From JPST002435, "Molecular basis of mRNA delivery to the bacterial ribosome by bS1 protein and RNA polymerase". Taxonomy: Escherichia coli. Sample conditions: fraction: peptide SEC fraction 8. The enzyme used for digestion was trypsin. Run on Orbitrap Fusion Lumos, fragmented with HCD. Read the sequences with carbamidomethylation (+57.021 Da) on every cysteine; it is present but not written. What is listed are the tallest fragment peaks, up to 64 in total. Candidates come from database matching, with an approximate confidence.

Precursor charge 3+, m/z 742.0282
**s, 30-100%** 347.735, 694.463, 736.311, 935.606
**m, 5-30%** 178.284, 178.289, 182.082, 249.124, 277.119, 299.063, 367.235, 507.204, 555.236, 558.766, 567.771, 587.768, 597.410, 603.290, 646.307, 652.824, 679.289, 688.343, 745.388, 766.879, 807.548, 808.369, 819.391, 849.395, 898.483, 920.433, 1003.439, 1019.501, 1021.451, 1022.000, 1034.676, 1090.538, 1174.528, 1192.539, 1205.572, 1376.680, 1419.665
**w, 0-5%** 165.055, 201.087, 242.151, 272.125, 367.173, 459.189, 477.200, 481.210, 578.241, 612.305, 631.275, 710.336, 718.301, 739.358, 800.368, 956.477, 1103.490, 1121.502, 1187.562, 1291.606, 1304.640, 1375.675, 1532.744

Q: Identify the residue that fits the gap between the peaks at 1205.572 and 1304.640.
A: With a residue mass of 99.068, valine (V) matches the gap of 99.068.

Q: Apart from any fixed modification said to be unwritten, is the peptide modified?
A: The answer is no.

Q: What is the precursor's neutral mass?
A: Mass (neutral) 2223.063 Da, computed as (m/z − 1.00728) × 3.

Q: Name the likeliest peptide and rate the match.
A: EFAEATGIDSLAVAIGTAHGMY 0.99

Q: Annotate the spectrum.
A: y1 (182.082), internal AVA (242.151), a2 (249.124), internal AEA (272.125), b2 (277.119), internal GTAH (367.173), b4-18 (459.189), b4 (477.200), y4 (507.204), y5 (578.241), b6-18 (631.275), y6 (679.289), y7-18 (718.301), y7 (736.311), b8 (819.391), y8 (849.395), y9 (920.433), b20(2+) (956.477), b10-18 (1003.439), y10 (1019.501), b10 (1021.451), b21(2+) (1022.000), y11 (1090.538), b12-18 (1187.562), b12 (1205.572), b13 (1304.640), b14 (1375.675), b14 13C (1376.680)

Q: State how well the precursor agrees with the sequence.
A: With a calculated m/z of 742.0245, the error comes to +4.9 ppm.